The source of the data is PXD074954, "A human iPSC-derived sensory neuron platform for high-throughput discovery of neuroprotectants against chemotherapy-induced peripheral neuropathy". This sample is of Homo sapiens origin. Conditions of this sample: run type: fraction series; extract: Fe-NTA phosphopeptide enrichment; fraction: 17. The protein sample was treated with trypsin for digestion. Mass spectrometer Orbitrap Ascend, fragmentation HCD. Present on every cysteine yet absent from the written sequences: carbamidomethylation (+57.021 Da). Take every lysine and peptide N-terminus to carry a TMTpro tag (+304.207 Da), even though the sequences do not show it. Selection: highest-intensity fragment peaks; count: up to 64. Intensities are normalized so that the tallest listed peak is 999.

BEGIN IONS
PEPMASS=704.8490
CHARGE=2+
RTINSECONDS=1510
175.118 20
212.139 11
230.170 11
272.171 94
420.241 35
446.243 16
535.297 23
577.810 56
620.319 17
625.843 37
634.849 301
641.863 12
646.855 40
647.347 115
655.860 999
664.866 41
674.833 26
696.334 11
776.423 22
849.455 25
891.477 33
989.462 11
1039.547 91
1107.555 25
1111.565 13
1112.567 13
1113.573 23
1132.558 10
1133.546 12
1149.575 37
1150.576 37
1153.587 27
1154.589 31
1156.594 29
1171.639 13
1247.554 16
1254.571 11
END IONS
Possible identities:
1. DAERPPS[Phospho]PR	0.99
Modifications: phosphorylation on S7; Monoisotopic mass: 1407.6832 Da; Precursor error: +0.2 ppm; Share of listed intensity explained: 58%; Protein: SAC3 domain-containing protein 1 (SAC3D1, A6NKF1); Species: Homo sapiens; Neutral mass: 1407.683 Da
Annotation:
175.118: y1+
272.171: y2+
420.241: b1+
446.243: y8-H3PO4++
535.297: y5-H3PO4+
620.319: b3+
655.860: precursor-H3PO4++
696.334: precursor-NH3++
776.423: b4+
891.477: y8-H3PO4+
989.462: y8+
1039.547: b7-H3PO4+